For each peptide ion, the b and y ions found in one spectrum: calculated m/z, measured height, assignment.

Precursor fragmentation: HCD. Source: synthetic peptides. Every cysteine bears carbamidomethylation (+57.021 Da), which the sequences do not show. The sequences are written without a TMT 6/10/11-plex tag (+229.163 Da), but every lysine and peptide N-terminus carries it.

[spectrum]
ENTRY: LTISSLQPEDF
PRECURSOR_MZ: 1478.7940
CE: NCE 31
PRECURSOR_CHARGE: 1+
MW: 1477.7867
mass/charge    Relative  annotation
-----------------------------------
    281.113          10          y2
    343.254         100          b1
    444.302         230          b2
    507.209          80          y4
    557.386         220          b3
    644.418         230          b4
    731.450         430          b5
    844.534         440          b6
    972.593         999          b7
   1198.688          40          b9
   1313.715         140         b10

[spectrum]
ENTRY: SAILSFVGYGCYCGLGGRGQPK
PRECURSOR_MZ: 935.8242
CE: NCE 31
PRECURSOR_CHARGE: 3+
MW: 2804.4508
mass/charge    Relative  annotation
-----------------------------------
    317.202         310          b1
    376.276          90          y1
    388.239         559          b2
    407.758          20        y5^2
    436.269          30        y6^2
    464.780          50        y7^2
    473.328         979          y2
    501.323         999          b3
    521.322          40        y8^2
    549.833         110        y9^2
    601.387          30          y3
    614.407         779          b4
    629.848          70       y10^2
    658.409         280          y4
    701.440         500          b5
    711.380         130       y11^2
    791.395          70       y12^2
    819.906         280       y13^2
    848.508         480          b6
    871.531          40          y6
    901.437         190       y14^2
    928.553         190          y7
    929.948         649       y15^2
    947.576         629          b7
    979.482         450       y16^2
   1004.598         320          b8
   1053.017         300       y17^2
   1074.532          80       b18^2
   1096.533         529       y18^2
   1153.075         529       y19^2
   1209.617         160       y20^2
   1224.683         120         b10
   1245.135          90       y21^2
   1258.689         120         y10
   1384.713          50         b11
   1421.752          70         y11
   1638.804          70         y13
   1858.889          40         y15

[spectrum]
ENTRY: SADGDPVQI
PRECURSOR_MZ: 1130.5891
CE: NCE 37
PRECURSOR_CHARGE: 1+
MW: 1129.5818
mass/charge    Relative  annotation
-----------------------------------
    260.160          30          y2
    317.202         170          b1
    388.239         110          b2
    456.282          20          y4
    503.266         440          b3
    560.288         110          b4
    675.315         999          b5
    772.367         100          b6
    871.436          80          b7
    999.494          30          b8

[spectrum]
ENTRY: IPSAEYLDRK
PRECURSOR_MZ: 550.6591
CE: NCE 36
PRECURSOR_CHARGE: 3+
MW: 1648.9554
mass/charge    Relative  annotation
-----------------------------------
    266.692         300        y2^2
    324.206          10        y3^2
    343.254         400          b1
    376.276         110          y1
    380.748          10        y4^2
    462.279         250        y5^2
    527.339          30          b3
    532.377          50          y2
    562.319          20        y7^2
    598.376          80          b4
    605.835          30        y8^2
    637.851          20        b9^2
    654.361         999        y9^2
    727.419         250          b5
    890.482          70          b6
    923.551          20          y5
   1003.566          10          b7
   1118.593          60          b8
   1210.663          20          y8
   1307.716          40          y9

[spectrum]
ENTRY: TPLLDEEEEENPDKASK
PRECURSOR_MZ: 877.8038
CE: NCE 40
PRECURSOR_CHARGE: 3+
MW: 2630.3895
mass/charge    Relative  annotation
-----------------------------------
    331.218         999          b1
    376.276         280          y1
    428.271          30          b2
    446.305         470        y4^2
    463.308         370          y2
    534.345         400          y3
    541.355         460          b3
    552.345         250        y6^2
    609.366          60        y7^2
    654.439         210          b4
    673.888          20        y8^2
    769.466         440          b5
    802.930          20       y10^2
    891.603         270          y4
    898.508         180          b6
    931.973          20       y12^2
   1006.630          50          y5
   1027.551         140          b7
   1103.682         240          y6
   1151.097          20       y16^2
   1156.594          80          b8
   1217.725          60          y7
   1285.636          70          b9
   1414.679          30         b10
   1528.722          30         b11
   1740.801          20         b13

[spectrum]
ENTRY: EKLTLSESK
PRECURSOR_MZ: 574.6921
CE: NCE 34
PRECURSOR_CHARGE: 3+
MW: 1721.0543
mass/charge    Relative  annotation
-----------------------------------
    358.739         270        b2^2
    359.213         150          b1
    376.276         180          y1
    415.281         440        b3^2
    463.308         460          y2
    465.805         999        b4^2
    522.347         609        b5^2
    565.863         460        b6^2
    592.350         290          y3
    630.384         380        b7^2
    673.900         130        b8^2
    679.382         639          y4
    682.432         260        y8^2
    716.471          30          b2
    792.466         310          y5
    829.555          40          b3
    893.514         150          y6
    930.602          40          b4
   1006.598          50          y7
   1043.687          20          b5

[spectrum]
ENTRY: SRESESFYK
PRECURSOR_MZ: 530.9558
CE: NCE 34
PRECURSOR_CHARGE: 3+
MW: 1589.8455
mass/charge    Relative  annotation
-----------------------------------
    237.155          70        b2^2
    270.173          70        y2^2
    301.677         100        b3^2
    343.707          40        y3^2
    345.193          90        b4^2
    376.276         669          y1
    409.714         430        b5^2
    453.230         190        b6^2
    526.764         240        b7^2
    539.339         999          y2
    608.296         150        b8^2
    686.407         240          y3
    773.440         320          y4
    818.421          30          b5
    902.482          30          y5
    905.453          40          b6
    989.514          40          y6
   1052.521          40          b7

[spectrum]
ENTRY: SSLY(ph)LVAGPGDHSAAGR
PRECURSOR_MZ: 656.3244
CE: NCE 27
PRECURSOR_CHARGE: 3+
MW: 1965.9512
mass/charge    Relative  annotation
-----------------------------------
    175.119          20          y1
    232.140          30          y2
    299.656         100        y6^2
    303.178          30          y3
    317.202          20          b1
    357.170          20        y7^2
    374.215          40          y4
    385.681          10        y8^2
    404.234          10          b2
    434.207         689        y9^2
    461.247         100          y5
    462.718         999       y10^2
    498.236         609       y11^2
    517.318          40          b3
    547.771          60       y12^2
    598.306         100          y6
    604.313          20       y13^2
    713.333          30          y7
    753.863          40       b12^2
    760.348         210          b4
    770.354          40          y8
    797.379          20       b13^2
    832.898          10       b14^2
    867.407         180          y9
    868.416          80       b15^2
    873.432         320          b5
    924.428         220         y10
    972.500         190          b6
    995.465         160         y11
   1043.538         190          b7
   1094.534          20         y12
   1100.559         110          b8
   1369.660          10         b11

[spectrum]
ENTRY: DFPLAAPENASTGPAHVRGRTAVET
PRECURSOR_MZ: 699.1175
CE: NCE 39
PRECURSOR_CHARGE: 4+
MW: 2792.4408
mass/charge    Relative  annotation
-----------------------------------
    120.066          20          y1
    249.108          10          y2
    345.197         380          b1
    492.266         999          b2
    563.310          20       y10^2
    589.318         190          b3
    647.355          60       y12^2
    650.664          20       y19^3
    675.865         190       y13^2
    676.362         130          y6
    702.402         709          b4
    726.389         150       y14^2
    733.384          60          y7
    769.905         300       y15^2
    773.440         639          b5
    805.424         200       y16^2
    844.477         340          b6
    862.445         360       y17^2
    926.967         160       y18^2
    975.493         210       y19^2
   1011.012          20       y20^2
   1046.530          20       y21^2

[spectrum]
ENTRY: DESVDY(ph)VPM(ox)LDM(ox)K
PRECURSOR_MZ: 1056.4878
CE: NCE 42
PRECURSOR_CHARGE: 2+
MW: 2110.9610
mass/charge    Relative  annotation
-----------------------------------
    345.197         549          b1
    376.276         250          y1
    474.240         430          b2
    523.311          90          y2
    561.272         420          b3
    638.338          30          y3
    660.340         190          b4
    751.422          10          y4
    775.367         999          b5
   1018.397         280          b6
   1117.465         120          b7

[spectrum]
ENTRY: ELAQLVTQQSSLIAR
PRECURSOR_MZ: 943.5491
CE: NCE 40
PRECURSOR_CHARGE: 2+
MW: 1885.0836
mass/charge    Relative  annotation
-----------------------------------
    175.119         400          y1
    246.156          90          y2
    359.213         999          b1
    472.297         539          b2
    543.334         509          b3
    559.356          80          y5
    646.388          80          y6
    671.393         799          b4
    672.386         130       y12^2
    774.447          80          y7
    784.477         509          b5
    883.545         320          b6
    902.505         100          y8
    984.593         110          b7
   1003.553         210          y9
   1102.621         190         y10
   1112.651          40          b8
   1215.706         140         y11
   1240.710          10          b9
   1327.742          20         b10
   1343.764         110         y12
   1414.774         160         b11
   1527.858         120         b12
   1711.979          30         b14

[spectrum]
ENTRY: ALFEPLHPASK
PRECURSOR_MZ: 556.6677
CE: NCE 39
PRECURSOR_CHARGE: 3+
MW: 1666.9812
mass/charge    Relative  annotation
-----------------------------------
    301.207          90          b1
    316.202         140        y4^2
    376.276          90          y1
    384.732          50        y5^2
    414.291         180          b2
    463.308         280          y2
    489.800          20        y7^2
    519.303          30        b7^2
    534.345         250          y3
    561.360         210          b3
    631.398         999          y4
    690.402         579          b4
    768.457          20          y5
    787.455         190          b5
    900.539         270          b6